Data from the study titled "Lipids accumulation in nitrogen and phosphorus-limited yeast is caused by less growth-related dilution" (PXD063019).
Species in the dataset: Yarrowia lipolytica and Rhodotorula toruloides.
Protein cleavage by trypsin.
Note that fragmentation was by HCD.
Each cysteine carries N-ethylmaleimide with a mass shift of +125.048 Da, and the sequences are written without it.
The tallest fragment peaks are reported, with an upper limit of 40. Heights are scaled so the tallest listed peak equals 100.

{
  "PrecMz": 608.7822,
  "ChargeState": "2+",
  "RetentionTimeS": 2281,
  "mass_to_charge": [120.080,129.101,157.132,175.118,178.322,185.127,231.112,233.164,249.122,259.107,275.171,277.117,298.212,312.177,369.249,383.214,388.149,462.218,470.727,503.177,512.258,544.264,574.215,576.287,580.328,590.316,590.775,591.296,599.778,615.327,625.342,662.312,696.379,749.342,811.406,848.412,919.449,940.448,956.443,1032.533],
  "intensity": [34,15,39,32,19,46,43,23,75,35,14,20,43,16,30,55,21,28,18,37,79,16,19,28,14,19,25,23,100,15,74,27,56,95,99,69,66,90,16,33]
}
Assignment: EFEDALEAHR (confident)
PTMs: none; Calculated mass: 1215.5520 Da; Precursor error: -1.8 ppm; Intensity explained: 56%; Backbone bonds with an ion: 9 of 9; Neutral mass: 1215.550 Da; Order not fixed by the main ion series: none
Identified fragments:
175.118	y1
312.177	y2
383.214	y3
512.258	y4
625.342	y5
696.379	y6
811.406	y7
940.448	y8
470.727	y8++
544.264	y9++
277.117	b2
462.218	y8-NH3++
259.107	b2-H2O
388.149	b3-H2O
503.177	b4-H2O
574.215	b5-H2O
249.122	a2
599.778	parent-H2O++
120.080	F immonium
Looks chimeric with: ALLAVSGQDSQK (2+, m/z 608.83): b2 185.127, y2 275.171, b3 298.212, b4 369.249, y6 662.312, y7 749.342, y8 848.412, y9 919.449, y10 1032.533